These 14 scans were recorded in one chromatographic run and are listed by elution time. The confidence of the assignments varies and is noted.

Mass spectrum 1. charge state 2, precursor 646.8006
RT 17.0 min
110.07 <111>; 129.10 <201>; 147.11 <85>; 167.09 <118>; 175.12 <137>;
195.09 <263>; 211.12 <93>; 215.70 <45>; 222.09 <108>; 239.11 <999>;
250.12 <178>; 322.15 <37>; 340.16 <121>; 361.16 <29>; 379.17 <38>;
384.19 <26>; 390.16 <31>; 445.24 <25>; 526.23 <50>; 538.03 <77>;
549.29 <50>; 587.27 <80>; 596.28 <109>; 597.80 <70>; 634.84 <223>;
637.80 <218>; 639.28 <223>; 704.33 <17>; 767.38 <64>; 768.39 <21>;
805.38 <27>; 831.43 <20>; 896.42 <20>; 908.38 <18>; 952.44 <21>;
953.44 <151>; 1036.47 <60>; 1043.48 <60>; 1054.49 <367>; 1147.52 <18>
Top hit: THTGEKPYECK (near certain)
Theoretical neutral mass: 1291.5867 Da
Precursor error: -0.0 ppm
Cleavages seen: 9 of 10
Precursor neutral mass: 1291.587 Da
Order taken from the database: P7-Y8
Fragment matches:
147.11 → y1
250.12 → y2
379.17 → y3
639.28 → y5
767.38 → y6
384.19 → y6^2
896.42 → y7
953.44 → y8
1054.49 → y9
596.28 → y10^2
239.11 → b2
340.16 → b3
526.23 → b5
1043.48 → b9
129.10 → y1-H2O
361.16 → y3-H2O
1036.47 → y9-H2O
587.27 → y10-H2O^2
322.15 → b3-H2O
211.12 → a2
637.80 → precursor-H2O^2
390.16 → internal PYE
110.07 → imm(H)

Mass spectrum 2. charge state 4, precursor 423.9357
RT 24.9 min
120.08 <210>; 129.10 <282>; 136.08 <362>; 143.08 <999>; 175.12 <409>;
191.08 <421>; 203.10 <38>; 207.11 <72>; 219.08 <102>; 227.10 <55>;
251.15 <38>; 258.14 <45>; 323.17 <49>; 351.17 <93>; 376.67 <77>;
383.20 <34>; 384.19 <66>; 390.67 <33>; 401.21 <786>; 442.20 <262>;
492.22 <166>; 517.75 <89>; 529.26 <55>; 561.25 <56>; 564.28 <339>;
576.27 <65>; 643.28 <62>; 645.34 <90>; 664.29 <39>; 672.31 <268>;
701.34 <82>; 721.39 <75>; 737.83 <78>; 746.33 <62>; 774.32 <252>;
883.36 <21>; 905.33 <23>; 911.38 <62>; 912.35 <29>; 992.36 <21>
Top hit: SMMGDREGQHYPER (very likely)
Theoretical neutral mass: 1691.7144 Da
Precursor error: -0.4 ppm
Cleavages seen: 6 of 13
Precursor neutral mass: 1691.714 Da
Order taken from the database: S1-M2, G4-Q9, P12-E13
Fragment matches:
175.12 → y1
401.21 → y3
564.28 → y4
701.34 → y5
351.17 → y5^2
672.31 → y11^2
737.83 → y12^2
492.22 → y12^3
219.08 → b2
384.19 → y3-NH3
191.08 → a2
227.10 → internal PE
136.08 → imm(Y)

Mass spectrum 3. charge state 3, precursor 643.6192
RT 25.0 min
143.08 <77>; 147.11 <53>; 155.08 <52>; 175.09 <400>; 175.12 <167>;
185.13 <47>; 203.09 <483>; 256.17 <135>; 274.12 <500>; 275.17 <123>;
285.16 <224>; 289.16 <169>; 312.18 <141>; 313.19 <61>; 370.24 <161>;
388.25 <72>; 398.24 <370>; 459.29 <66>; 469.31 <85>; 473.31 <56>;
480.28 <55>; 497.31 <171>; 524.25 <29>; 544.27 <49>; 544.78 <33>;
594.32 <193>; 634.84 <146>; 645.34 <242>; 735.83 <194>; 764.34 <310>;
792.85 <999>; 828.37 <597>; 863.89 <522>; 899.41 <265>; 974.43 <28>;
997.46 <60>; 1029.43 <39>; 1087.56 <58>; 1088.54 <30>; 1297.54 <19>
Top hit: MAAAGGGGGGGRYYGGGNEGGR (very likely)
Theoretical neutral mass: 1927.8344 Da
Precursor error: +0.7 ppm
Cleavages seen: 9 of 21
Precursor neutral mass: 1927.836 Da
Order taken from the database: G7-R12, Y13-E19
Fragment matches:
175.12 → y1
289.16 → y3
1029.43 → y10
735.83 → y16^2
764.34 → y17^2
792.85 → y18^2
828.37 → y19^2
863.89 → y20^2
899.41 → y21^2
203.09 → b2
274.12 → b3
175.09 → a2
143.08 → internal AA

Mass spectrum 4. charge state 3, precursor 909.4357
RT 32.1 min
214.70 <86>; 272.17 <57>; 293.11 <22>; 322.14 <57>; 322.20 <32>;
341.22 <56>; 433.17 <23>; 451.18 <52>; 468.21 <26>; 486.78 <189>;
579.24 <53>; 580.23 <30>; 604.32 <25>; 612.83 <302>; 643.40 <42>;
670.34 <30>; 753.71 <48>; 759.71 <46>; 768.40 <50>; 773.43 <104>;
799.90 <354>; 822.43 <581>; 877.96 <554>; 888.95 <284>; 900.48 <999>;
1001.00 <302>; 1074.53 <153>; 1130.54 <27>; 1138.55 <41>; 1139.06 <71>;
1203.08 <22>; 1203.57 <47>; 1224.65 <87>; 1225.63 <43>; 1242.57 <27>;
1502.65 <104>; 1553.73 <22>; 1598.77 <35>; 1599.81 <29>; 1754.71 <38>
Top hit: TGYEQFHSGPSPVDHDSLESKRPR (very likely)
Theoretical neutral mass: 2725.2845 Da
Precursor error: +0.3 ppm
Cleavages seen: 11 of 23
Precursor neutral mass: 2725.285 Da
Order taken from the database: T1-Y3, H7-S8, G9-S11, P12-V13, H15-D16, S17-E19, S20-R22, P23-R24
Fragment matches:
272.17 → y2
643.40 → y5
322.20 → y5^2
486.78 → y8^2
1224.65 → y10
612.83 → y10^2
670.34 → y11^2
768.40 → y13^2
888.95 → y16^2
1001.00 → y18^2
1074.53 → y19^2
1138.55 → y20^2
1203.08 → y21^2
322.14 → b3
451.18 → b4
579.24 → b5
1502.65 → b14
604.32 → y10-NH3^2
433.17 → b4-H2O
1139.06 → y20^2+i
1203.57 → y21^2+i

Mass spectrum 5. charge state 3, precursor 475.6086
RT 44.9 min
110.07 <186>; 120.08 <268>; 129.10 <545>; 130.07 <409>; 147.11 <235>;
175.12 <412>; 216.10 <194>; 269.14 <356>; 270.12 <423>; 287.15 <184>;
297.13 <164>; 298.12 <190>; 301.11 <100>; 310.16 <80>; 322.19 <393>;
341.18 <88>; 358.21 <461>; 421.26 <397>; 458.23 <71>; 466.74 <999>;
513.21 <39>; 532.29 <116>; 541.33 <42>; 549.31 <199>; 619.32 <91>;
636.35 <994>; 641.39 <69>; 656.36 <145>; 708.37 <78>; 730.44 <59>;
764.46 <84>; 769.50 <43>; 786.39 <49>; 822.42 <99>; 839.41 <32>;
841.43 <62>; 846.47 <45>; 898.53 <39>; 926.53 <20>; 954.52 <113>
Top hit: IGNELEKGLIPNK (very likely)
Theoretical neutral mass: 1423.8035 Da
Precursor error: +0.3 ppm
Cleavages seen: 8 of 12
Precursor neutral mass: 1423.804 Da
Order taken from the database: G2-L5, P11-N12
Fragment matches:
147.11 → y1
358.21 → y3
641.39 → y6
769.50 → y7
898.53 → y8
656.36 → y12^2
841.43 → b8
954.52 → b9
129.10 → y1-H2O
341.18 → y3-NH3
Likely co-fragmented peptide: QWSQVFR [z=2] - y1 175.12, y2 322.19, y3 421.26, y4 549.31, y5 636.35, y6 822.42

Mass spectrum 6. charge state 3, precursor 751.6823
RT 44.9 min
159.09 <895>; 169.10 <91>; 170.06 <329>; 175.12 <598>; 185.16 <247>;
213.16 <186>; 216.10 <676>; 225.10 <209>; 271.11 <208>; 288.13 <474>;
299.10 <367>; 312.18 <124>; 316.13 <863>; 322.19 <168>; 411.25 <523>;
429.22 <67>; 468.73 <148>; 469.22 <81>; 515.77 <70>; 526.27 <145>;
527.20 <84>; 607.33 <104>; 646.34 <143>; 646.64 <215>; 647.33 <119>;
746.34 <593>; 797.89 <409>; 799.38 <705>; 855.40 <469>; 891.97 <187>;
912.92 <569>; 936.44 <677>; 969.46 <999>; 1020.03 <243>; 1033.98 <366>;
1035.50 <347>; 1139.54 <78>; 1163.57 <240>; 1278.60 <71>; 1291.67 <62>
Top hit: WELDDSSEKQVHSWDVHR (near certain)
Theoretical neutral mass: 2252.0247 Da
Precursor error: +0.2 ppm
Cleavages seen: 13 of 17
Precursor neutral mass: 2252.025 Da
Order taken from the database: S6-E8, Q10-V11, S13-W14
Fragment matches:
175.12 → y1
312.18 → y2
411.25 → y3
526.27 → y4
799.38 → y6
936.44 → y7
468.73 → y7^2
1163.57 → y9
1291.67 → y10
646.34 → y10^2
797.89 → y13^2
855.40 → y14^2
912.92 → y15^2
969.46 → y16^2
646.64 → y16^3
1033.98 → y17^2
316.13 → b2
429.22 → b3
288.13 → a2
159.09 → imm(W)

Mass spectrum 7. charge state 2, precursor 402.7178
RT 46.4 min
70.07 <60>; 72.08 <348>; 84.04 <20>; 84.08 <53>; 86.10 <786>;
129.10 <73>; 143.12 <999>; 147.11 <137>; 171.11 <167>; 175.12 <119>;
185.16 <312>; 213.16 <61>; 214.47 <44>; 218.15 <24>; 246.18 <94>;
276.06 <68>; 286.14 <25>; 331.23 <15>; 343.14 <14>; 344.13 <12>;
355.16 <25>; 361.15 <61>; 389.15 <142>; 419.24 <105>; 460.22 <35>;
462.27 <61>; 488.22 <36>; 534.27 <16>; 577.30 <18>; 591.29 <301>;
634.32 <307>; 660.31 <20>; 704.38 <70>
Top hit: GLGDCLVK (near certain)
Theoretical neutral mass: 803.4211 Da
Precursor error: -0.1 ppm
Cleavages seen: 5 of 7
Precursor neutral mass: 803.421 Da
Order taken from the database: G1-L2, C5-L6
Fragment matches:
147.11 → y1
246.18 → y2
462.27 → y4
577.30 → y5
634.32 → y6
171.11 → b2
129.10 → y1-H2O
143.12 → a2
276.06 → internal GDC
286.14 → internal LGD
389.15 → internal LGDC
72.08 → imm(V)
84.08 → imm(K-NH3)
86.10 → imm(L/I)
Likely co-fragmented peptide: VLGDLMR [z=2] - y1 175.12, b2 213.16, y3 419.24, y4 534.27, y5 591.29, y6 704.38

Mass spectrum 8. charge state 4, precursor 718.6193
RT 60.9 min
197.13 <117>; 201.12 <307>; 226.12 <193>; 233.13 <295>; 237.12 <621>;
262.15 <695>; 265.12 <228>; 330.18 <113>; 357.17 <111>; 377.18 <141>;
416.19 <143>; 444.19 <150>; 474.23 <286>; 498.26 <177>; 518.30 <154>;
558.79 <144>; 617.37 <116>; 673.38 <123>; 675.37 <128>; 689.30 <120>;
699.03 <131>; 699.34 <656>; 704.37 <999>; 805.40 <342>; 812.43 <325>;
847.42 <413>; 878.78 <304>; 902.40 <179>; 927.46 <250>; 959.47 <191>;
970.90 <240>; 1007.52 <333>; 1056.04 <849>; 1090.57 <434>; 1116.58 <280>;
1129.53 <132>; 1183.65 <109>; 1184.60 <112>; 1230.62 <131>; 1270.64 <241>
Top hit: SGPYGVTVPPDLLHHANPGSISHLSYR (toss-up)
Precursor neutral mass: 2870.448 Da
Fragment matches:
1116.58 → y10
558.79 → y10^2
1230.62 → y11
1007.52 → y18^2
1056.04 → y19^2
704.37 → y19^3
444.19 → b5-H2O

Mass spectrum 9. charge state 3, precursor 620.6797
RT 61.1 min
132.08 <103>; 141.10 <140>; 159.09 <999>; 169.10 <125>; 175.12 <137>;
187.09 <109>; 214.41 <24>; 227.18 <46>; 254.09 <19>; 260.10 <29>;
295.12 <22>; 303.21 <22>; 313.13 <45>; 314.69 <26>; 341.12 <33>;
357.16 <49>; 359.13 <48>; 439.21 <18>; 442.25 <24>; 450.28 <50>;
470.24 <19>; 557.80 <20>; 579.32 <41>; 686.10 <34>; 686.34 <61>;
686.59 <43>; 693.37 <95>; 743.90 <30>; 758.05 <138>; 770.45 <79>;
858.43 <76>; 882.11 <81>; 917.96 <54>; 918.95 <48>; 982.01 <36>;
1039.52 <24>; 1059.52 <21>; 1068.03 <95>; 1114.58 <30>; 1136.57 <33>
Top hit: LLFSATLTQDPEKLQR (very likely)
Theoretical neutral mass: 1859.0153 Da
Precursor error: +1.1 ppm
Cleavages seen: 5 of 15
Precursor neutral mass: 1859.017 Da
Order taken from the database: S4-L7, T8-D10, P11-Q15
Fragment matches:
175.12 → y1
770.45 → y6
1114.58 → y9
557.80 → y9^2
743.90 → y13^2
227.18 → b2

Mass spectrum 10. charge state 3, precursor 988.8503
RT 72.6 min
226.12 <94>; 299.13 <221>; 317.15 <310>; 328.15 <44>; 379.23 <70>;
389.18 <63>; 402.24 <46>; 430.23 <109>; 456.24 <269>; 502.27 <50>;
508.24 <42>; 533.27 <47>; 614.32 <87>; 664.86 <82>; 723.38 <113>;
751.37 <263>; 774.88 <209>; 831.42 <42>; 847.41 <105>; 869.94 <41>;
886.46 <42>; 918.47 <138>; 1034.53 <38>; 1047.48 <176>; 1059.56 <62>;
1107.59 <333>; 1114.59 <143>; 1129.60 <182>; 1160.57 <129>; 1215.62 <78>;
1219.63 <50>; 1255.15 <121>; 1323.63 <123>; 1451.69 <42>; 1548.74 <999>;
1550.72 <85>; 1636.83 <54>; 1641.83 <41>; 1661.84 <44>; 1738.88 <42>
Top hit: ASLENVHPPIAPPPTDIPDRFIMPPDK (very likely)
Theoretical neutral mass: 2963.5215 Da
Precursor error: +2.5 ppm
Cleavages seen: 10 of 26
Precursor neutral mass: 2963.529 Da
Order taken from the database: A1-V6, P8-A11, P14-D16, P18-D19, F21-M23, P24-K27
Fragment matches:
456.24 → y4
502.27 → y8^2
1215.62 → y10
664.86 → y11^2
1641.83 → y14
1738.88 → y15
869.94 → y15^2
918.47 → y16^2
1107.59 → y20^2
614.32 → b6
751.37 → b7
1129.60 → b11
1636.83 → b16
1059.56 → b20^2
1255.15 → b23^2
723.38 → a7
379.23 → internal PPIA
508.24 → internal PPPTD

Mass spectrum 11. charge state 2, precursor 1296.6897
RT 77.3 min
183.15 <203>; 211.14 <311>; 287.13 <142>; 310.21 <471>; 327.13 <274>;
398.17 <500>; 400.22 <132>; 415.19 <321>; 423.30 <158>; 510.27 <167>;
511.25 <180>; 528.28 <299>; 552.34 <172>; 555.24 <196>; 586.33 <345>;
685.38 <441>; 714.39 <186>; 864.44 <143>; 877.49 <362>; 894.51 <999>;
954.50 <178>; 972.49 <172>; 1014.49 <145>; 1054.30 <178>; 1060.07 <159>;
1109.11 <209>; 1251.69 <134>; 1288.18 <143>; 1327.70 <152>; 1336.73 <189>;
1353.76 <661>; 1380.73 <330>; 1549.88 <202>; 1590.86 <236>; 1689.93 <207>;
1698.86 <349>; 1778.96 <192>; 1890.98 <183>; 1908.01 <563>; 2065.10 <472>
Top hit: QSQALPLRPPPPAPVNDEPIVIED (very likely)
Theoretical neutral mass: 2591.3595 Da
Precursor error: +2.1 ppm
Cleavages seen: 8 of 23
Precursor neutral mass: 2591.365 Da
Order taken from the database: Q1-A4, P6-R8, P9-A13, P14-V15, N16-D17, P19-V21, I22-D24
Fragment matches:
685.38 → y6
1698.86 → y16
2065.10 → y19
415.19 → b4
528.28 → b5
894.51 → b8
1353.76 → b13
1549.88 → b15
1778.96 → b17
1908.01 → b18
954.50 → b18^2
1109.11 → b21^2
327.13 → b3-NH3
398.17 → b4-NH3
510.27 → b5-H2O
511.25 → b5-NH3
877.49 → b8-NH3
1336.73 → b13-NH3
1890.98 → b18-NH3
1288.18 → precursor-NH3^2
183.15 → internal LP-CO
211.14 → internal LP
287.13 → internal SQA
310.21 → internal PIV
400.22 → internal SQAL
423.30 → internal PIVI
552.34 → internal PIVIE
555.24 → internal PVNDE

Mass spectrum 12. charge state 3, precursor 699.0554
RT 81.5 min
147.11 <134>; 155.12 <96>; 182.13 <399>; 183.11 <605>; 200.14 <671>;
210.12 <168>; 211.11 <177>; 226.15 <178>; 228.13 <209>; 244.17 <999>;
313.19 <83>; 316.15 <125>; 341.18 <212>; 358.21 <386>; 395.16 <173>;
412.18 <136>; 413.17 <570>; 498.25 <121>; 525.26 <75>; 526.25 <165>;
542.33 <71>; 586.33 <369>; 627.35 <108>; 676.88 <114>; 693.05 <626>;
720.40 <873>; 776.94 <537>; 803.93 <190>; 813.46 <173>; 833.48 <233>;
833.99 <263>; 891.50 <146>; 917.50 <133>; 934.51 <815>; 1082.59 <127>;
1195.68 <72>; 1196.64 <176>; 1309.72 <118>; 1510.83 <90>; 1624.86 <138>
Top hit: QVSDLISVLREANQAINPK (near certain)
Theoretical neutral mass: 2094.1433 Da
Precursor error: +0.5 ppm
Cleavages seen: 11 of 18
Precursor neutral mass: 2094.144 Da
Order taken from the database: Q1-V2, S3-D4, L9-Q14
Fragment matches:
147.11 → y1
244.17 → y2
358.21 → y3
542.33 → y5
627.35 → y11^2
676.88 → y12^2
720.40 → y13^2
776.94 → y14^2
833.48 → y15^2
934.51 → y17^2
228.13 → b2
1624.86 → b15
226.15 → y2-H2O
341.18 → y3-NH3
210.12 → b2-H2O
211.11 → b2-NH3
412.18 → b4-H2O
413.17 → b4-NH3
525.26 → b5-H2O
526.25 → b5-NH3
803.93 → b15-H2O^2
917.50 → b17-H2O^2
200.14 → a2
693.05 → precursor-H2O^3
313.19 → internal QAI
316.15 → internal SDL
833.99 → y15^2+i

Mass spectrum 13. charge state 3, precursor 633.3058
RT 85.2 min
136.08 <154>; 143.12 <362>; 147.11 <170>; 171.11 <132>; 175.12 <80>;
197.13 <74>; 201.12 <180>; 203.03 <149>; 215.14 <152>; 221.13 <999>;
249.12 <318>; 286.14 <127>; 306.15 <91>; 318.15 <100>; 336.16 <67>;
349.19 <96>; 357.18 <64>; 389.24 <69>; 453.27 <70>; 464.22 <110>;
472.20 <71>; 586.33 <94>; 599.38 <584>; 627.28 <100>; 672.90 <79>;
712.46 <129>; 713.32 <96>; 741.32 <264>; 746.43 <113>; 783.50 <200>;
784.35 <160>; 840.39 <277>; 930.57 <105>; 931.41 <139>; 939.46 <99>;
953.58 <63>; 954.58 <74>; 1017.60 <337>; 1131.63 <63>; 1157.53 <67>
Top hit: GIDIQDVSMVVNYDMAK (near certain)
Theoretical neutral mass: 1896.8961 Da
Precursor error: -0.3 ppm
Cleavages seen: 10 of 16
Precursor neutral mass: 1896.896 Da
Order taken from the database: G1-I2, I4-V7, S8-M9, M15-A16
Fragment matches:
147.11 → y1
349.19 → y3
464.22 → y4
627.28 → y5
741.32 → y6
840.39 → y7
939.46 → y8
1157.53 → y10
171.11 → b2
286.14 → b3
201.12 → y2-NH3
143.12 → a2
318.15 → internal VSM
357.18 → internal DIQ
472.20 → internal DIQD
136.08 → imm(Y)
Likely co-fragmented peptide: TFSFAIPLIEK [z=2] - b2 249.12, b3 336.16, y3 389.24, y5 599.38, y6 712.46, y7 783.50, y8 930.57, y9 1017.60

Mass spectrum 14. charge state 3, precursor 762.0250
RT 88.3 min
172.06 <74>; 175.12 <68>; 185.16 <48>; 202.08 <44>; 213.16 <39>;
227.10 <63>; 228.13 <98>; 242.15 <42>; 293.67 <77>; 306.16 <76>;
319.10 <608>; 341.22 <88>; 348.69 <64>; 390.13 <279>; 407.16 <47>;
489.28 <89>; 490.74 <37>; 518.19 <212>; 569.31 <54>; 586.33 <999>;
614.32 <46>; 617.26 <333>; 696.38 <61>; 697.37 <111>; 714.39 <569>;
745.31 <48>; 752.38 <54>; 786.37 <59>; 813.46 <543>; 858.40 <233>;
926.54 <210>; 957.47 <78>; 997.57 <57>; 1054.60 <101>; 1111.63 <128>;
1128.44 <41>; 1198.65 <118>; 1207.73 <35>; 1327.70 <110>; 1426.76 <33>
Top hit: (-17.03)-QEGDRLSDEDLYKFLADMR (very likely)
Theoretical neutral mass: 2283.0478 Da
Precursor error: +2.4 ppm
Cleavages seen: 4 of 18
Precursor neutral mass: 2283.053 Da
Order taken from the database: Q1-D10, L11-K13, F14-D17
Fragment matches:
175.12 → y1
306.16 → y2
752.38 → y6
1128.44 → b10

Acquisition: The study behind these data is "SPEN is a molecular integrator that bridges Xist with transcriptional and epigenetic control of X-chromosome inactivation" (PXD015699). The sample was sourced from Mus musculus. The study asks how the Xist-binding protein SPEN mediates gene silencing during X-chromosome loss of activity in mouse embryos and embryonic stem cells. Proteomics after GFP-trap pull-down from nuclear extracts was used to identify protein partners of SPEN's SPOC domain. Experimental condition: material: nuclear extract; extract: GFP-trap immunoprecipitate. Peptides were produced with trypsin as the protease. Acquisition: HCD on Q Exactive HF-X.